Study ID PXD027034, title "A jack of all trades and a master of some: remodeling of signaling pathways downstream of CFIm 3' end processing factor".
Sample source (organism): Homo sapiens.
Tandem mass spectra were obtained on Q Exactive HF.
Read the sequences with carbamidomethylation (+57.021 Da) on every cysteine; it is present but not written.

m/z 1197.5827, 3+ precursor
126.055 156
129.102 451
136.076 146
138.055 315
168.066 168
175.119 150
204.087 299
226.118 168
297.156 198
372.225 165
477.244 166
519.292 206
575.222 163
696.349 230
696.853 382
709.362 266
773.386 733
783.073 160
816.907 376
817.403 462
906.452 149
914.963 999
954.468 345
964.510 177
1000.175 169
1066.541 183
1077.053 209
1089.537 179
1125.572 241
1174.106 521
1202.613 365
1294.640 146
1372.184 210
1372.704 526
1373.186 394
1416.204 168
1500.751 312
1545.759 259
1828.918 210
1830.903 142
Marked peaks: none made
What it could be: no confident match
Precursor neutral mass: 3589.726 Da